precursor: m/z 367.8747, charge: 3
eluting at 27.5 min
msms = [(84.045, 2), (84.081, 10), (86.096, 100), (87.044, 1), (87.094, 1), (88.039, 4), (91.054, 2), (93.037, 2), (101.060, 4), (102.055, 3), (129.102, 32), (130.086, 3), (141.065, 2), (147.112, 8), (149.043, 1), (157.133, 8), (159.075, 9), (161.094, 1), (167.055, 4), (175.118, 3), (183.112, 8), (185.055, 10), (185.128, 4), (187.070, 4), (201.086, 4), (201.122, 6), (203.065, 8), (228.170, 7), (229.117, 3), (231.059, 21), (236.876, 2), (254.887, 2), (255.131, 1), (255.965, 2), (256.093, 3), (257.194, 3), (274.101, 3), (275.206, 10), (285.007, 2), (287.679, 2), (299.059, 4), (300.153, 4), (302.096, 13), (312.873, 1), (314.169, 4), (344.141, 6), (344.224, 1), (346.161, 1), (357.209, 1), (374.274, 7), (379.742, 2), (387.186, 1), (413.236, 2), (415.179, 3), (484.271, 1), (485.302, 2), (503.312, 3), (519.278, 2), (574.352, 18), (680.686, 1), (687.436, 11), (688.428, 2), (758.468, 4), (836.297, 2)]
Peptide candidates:
#1 LDDALAEVKK (prob. 99%)
Formula: C48H84N12O17
Monoisotopic mass: 1100.6077 Da
Mass error: -5.0 ppm
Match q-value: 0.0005
Order not shown by the fragments: L1-D2
What each peak is:
| m/z | ion |
|---|---|
| 147.11 | y1 |
| 275.21 | y2 |
| 374.27 | y3 |
| 503.31 | y4 |
| 574.35 | y5 |
| 287.68 | y5²⁺ |
| 687.44 | y6 |
| 344.22 | y6²⁺ |
| 758.47 | y7 |
| 379.74 | y7²⁺ |
| 229.12 | b2 |
| 344.14 | b3 |
| 415.18 | b4 |
| 129.10 | y1-H2O |
| 130.09 | y1-NH3 |
| 257.19 | y2-H2O |
| 485.30 | y4-H2O |
| 201.12 | a2 |
| 387.19 | a4 |
| 157.13 | internal AL-CO |
| 159.08 | internal DA-CO |
| 185.13 | internal AL |
| 187.07 | internal DA |
| 201.09 | internal AE |
| 203.07 | internal DD-CO |
| 228.17 | internal VK |
| 231.06 | internal DD |
| 300.15 | internal DAL |
| 302.10 | internal DDA |
| 314.17 | internal LAE |
| 357.21 | internal EVK |
| 413.24 | internal LAEV |
| 84.05 | E-H2O immonium |
| 84.08 | K-NH3 immonium |
| 86.10 | L/I immonium |
| 88.04 | D immonium |
| 102.06 | E immonium |

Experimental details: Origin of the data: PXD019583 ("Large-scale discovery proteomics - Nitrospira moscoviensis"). Sample source (organism): Nitrospira moscoviensis. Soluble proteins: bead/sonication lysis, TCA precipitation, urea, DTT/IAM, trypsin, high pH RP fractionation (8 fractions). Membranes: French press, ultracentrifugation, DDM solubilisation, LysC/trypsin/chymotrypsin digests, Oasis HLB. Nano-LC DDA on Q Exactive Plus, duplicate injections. Sample details: run type: fraction series; strain: M-1; genome: NZ_CP011801.1; material: cells; medium: NOB mineral salts medium with nitrite; setting: membrane bioreactor, steady state; extract: soluble protein fraction, high pH reversed-phase fractionated; fraction: high pH fraction 1. Peptides were generated by digestion with trypsin.